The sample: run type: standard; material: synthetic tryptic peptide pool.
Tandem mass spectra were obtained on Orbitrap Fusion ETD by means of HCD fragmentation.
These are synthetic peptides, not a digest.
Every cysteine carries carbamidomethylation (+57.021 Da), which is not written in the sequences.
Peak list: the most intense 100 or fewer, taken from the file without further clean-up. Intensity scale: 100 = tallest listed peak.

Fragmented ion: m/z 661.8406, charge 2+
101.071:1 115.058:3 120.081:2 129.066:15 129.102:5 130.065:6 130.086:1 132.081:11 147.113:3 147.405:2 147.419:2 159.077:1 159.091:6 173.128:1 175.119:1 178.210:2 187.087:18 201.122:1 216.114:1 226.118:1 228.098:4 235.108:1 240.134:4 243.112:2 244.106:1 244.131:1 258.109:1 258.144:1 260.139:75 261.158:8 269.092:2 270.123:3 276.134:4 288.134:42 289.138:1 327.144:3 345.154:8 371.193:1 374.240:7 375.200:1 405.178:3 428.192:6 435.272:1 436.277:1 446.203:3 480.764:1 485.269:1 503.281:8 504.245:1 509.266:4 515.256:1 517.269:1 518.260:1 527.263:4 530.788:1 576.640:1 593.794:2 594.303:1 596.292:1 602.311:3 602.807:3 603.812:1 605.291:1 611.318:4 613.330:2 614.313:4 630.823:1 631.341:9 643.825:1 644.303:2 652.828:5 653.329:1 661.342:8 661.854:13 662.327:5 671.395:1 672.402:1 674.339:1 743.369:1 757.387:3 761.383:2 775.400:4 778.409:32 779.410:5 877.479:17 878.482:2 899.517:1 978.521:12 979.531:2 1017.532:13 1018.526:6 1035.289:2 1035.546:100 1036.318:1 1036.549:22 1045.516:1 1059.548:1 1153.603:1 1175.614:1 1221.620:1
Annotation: {"147.11": "y1", "261.16": "y2", "374.24": "y3", "503.28": "y4", "631.34": "y5", "778.41": "y6", "877.48": "y7", "978.52": "y8", "1035.55": "y9", "1221.62": "y10", "611.32": "y10++", "288.13": "b2", "345.15": "b3", "446.20": "b4", "129.10": "y1-H2O", "130.09": "y1-NH3", "244.13": "y2-NH3", "485.27": "y4-H2O", "613.33": "y5-H2O", "614.31": "y5-NH3", "761.38": "y6-NH3", "480.76": "y8-H2O++", "1017.53": "y9-H2O", "509.27": "y9-H2O++", "602.31": "y10-H2O++", "270.12": "b2-H2O", "327.14": "b3-H2O", "428.19": "b4-H2O", "527.26": "b5-H2O", "260.14": "a2", "652.83": "precursor-H2O++", "159.08": "int. GT", "173.13": "int. TV-CO", "201.12": "int. TV", "216.11": "int. WG-CO", "240.13": "int. GTV-H2O", "244.11": "int. WG", "258.11": "int. QE", "258.14": "int. GTV", "276.13": "int. FQ", "371.19": "int. QEL", "375.20": "int. VFQ", "405.18": "int. FQE", "504.25": "int. VFQE", "518.26": "int. FQEL", "101.07": "immonium Q", "120.08": "immonium F", "159.09": "immonium W", "289.14": "b2 isotope", "602.81": "y10-H2O++ isotope", "653.33": "precursor-H2O++ isotope", "779.41": "y6 isotope", "878.48": "y7 isotope", "979.53": "y8 isotope", "1018.53": "y9-H2O isotope", "1036.55": "y9 isotope"}
Candidates:
1. TWGTVFQELNK (99%)
Precursor mass error: -0.0 ppm; Share of listed intensity explained: 78%; Bonds covered: 10 of 10; Measured neutral mass: 1321.667 Da; Order not fixed by the main ion series: none